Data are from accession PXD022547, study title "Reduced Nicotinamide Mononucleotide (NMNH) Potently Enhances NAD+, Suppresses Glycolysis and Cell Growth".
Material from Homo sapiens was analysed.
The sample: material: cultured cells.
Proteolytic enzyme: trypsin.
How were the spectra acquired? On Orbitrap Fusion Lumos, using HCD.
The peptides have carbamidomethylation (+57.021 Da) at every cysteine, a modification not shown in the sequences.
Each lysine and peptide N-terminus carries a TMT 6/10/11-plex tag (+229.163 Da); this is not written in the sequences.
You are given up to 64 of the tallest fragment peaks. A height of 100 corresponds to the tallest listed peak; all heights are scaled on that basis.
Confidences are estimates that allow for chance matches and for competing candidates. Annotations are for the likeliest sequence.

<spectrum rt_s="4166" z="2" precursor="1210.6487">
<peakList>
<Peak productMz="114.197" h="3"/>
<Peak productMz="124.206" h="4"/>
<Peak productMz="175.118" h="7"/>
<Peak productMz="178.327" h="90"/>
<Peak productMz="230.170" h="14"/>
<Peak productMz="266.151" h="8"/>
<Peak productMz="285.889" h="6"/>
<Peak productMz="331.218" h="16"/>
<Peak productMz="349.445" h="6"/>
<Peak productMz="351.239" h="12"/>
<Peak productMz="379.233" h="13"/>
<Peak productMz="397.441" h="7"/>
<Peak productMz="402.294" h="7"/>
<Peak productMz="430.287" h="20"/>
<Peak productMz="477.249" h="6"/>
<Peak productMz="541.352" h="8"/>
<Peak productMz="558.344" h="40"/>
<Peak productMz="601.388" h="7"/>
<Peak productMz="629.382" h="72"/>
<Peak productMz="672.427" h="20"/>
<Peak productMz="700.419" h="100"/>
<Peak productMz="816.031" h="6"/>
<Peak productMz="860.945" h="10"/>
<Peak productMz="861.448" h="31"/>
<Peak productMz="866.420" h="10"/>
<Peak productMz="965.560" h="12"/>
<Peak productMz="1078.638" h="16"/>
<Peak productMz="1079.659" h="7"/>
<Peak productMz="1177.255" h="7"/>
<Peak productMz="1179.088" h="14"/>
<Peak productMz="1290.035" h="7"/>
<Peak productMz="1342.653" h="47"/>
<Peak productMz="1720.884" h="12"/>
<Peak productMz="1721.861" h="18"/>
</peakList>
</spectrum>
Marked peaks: 175.118 [y1]; 230.170 [cleaved tag]; 266.151 [APP internal]; 331.218 [b1]; 379.233 [PPAL internal]; 402.294 [a2]; 430.287 [b2]; 477.249 [PGPPGA internal]; 558.344 [b3]; 601.388 [a4]; 629.382 [b4]; 672.427 [a5]; 700.419 [b5]; 860.945 [y17++]; 866.420 [y7]; 965.560 [b8]; 1078.638 [b9]; 1342.653 [y13]; 1720.884 [y17]
Match: TVQAAPPALPGPPGAPVNMYSR
How sure: 0.90
Elemental formula: C106[13C]4H175N28[15N]O30S
Explained intensity: 66%
Source protein: Protein transport protein Sec16A (SEC16A, O15027)
Position in protein: 2163-2184
Protein's organism: Homo sapiens